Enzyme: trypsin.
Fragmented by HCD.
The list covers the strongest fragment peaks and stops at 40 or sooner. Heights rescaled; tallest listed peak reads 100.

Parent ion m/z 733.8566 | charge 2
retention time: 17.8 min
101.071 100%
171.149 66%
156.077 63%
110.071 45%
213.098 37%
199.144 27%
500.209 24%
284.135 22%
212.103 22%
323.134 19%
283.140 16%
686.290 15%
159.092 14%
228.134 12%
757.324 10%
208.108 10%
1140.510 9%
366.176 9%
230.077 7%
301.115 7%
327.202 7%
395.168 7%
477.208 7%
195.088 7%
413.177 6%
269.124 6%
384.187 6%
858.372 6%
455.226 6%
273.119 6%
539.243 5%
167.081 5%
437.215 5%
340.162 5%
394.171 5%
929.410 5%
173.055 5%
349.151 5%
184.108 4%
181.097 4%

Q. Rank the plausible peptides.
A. VVQPNATAWSEAGH
Assignment confidence: almost certain, 99%

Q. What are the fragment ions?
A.
156.08  y1+
213.10  y2+
284.14  y3+
413.18  y4+
500.21  y5+
686.29  y6+
757.32  y7+
858.37  y8+
929.41  y9+
1140.51  y11+
199.14  b2+
327.20  b3+
195.09  y2-H2O+
395.17  y4-H2O+
171.15  a2+
184.11  internal PN-CO
212.10  internal PN
228.13  internal VQ
283.14  internal PNA
340.16  internal QPN
384.19  internal PNAT
455.23  internal PNATA
101.07  Q immonium
110.07  H immonium
159.09  W immonium

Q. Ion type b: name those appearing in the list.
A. b2 and b3.

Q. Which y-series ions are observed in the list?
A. y1, y2, y3, y4, y5, y6, y7, y8, y9 and y11.

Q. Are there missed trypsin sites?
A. No missed cleavages.